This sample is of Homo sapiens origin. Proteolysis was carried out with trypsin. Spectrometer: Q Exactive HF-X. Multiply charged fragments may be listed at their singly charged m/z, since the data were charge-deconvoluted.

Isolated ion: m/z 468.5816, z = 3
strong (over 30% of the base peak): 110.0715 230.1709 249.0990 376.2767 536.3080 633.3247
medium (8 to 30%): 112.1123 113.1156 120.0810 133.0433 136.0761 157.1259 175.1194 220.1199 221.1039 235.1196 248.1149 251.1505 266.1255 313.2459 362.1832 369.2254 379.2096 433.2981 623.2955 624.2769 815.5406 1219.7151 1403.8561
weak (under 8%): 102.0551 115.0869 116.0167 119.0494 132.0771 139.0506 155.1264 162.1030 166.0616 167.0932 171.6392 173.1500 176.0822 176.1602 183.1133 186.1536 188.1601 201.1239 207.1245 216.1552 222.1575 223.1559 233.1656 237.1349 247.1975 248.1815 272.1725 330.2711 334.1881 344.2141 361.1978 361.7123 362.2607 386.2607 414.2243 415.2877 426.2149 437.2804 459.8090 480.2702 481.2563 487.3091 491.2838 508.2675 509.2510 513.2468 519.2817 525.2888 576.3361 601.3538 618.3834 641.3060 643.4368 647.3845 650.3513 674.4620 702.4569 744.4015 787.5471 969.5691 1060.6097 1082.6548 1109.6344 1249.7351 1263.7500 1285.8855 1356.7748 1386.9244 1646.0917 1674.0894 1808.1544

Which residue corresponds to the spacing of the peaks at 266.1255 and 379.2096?
With a residue mass of 113.0841, leucine or isoleucine (L/I) matches the gap of 113.0841.

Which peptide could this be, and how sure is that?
{"QHLFDLNC(cam)K(tmt)": "near certain"}

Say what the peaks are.
110.0715: immonium H, 120.0810: immonium F, 133.0433: immonium C(cam), 223.1559: internal HL-28, 230.1709: whole tag, 248.1149: b(2)-18, 249.0990: b(2)-17, 251.1505: internal HL, 266.1255: b(2), 361.1978: b(3)-18, 362.1832: b(3)-17, 376.2767: y(1), 379.2096: b(3), 508.2675: b(4)-18, 509.2510: b(4)-17, 513.2468: internal HLFD, 519.2817: y(2)-17, 536.3080: y(2), 623.2955: b(5)-18, 624.2769: b(5)-17, 633.3247: y(3)-17, 641.3060: b(5), 650.3513: y(3)

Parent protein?
PHD finger protein 3 (PHF3, Q92576), residues 1111 to 1119.